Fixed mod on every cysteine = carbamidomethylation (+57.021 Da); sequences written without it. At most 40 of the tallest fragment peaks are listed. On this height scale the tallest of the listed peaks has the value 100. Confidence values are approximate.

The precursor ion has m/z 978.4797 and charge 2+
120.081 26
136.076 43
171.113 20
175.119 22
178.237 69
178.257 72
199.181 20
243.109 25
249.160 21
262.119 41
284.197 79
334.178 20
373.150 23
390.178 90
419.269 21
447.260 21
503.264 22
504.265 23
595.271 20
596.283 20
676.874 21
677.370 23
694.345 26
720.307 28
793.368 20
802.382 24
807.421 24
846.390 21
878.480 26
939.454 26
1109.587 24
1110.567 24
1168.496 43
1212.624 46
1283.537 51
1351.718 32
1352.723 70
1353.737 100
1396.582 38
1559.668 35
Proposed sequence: GLIIYLDGEYVDEEEAK
Reliability: 90%
Mods: none
Chemical formula: C88H134N18O32
Mass error: +1.9 ppm
Matched intensity: 21%
Measured neutral mass: 1954.945 Da
Peak assignments:
284.197: b3
1283.537: y11
1168.496: y10
136.076: imm. Y
1559.668: y13
720.307: y6
171.113: b2

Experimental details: Origin (species): Moorella thermoacetica ATCC 39073. Sample conditions: strain: ATCC 39073. Proteins were digested with trypsin. The instrument was Orbitrap Fusion Lumos, and the fragmentation method was HCD.